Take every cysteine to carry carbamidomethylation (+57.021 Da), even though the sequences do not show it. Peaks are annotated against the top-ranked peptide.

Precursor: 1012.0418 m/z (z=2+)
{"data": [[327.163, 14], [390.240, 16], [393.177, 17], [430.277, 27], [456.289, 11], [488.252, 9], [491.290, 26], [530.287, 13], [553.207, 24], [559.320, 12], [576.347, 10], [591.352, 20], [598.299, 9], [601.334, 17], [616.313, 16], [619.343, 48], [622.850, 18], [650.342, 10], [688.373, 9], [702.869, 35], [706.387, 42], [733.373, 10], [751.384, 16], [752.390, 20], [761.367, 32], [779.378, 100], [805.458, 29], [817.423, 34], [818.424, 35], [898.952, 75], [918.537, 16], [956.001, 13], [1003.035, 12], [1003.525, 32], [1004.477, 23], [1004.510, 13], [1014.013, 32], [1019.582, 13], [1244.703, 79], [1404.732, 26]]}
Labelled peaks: b3 = 390.240 | int. YTGA = 393.177 | y4 = 430.277 | b4 = 491.290 | y5 = 559.320 | a6 = 591.352 | b6-H2O = 601.334 | b6 = 619.343 | y11²⁺ = 622.850 | y6-H2O = 688.373 | y12²⁺ = 702.869 | y6 = 706.387 | a7 = 751.384 | b7-H2O = 761.367 | b7 = 779.378 | y7 = 805.458 | y15²⁺ = 817.423 | y16²⁺ = 898.952 | y8 = 918.537 | precursor-H2O²⁺ = 1003.035 | precursor-NH3²⁺ = 1003.525 | b9 = 1004.477 | y9 = 1019.582 | y11 = 1244.703 | y12 = 1404.732
Likeliest peptide: ILYTGACPQTLVFEALAR
Certainty: 0.99
Elemental formula: C92H147N23O26S
Calculated mass: 2022.0608 Da
Error: +4.1 ppm
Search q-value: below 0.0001

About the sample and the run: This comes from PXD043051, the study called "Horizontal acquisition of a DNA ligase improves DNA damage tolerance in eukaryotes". Organism of origin: Adineta vaga. Digestion: trypsin. Mass spectrometer used: timsTOF Pro.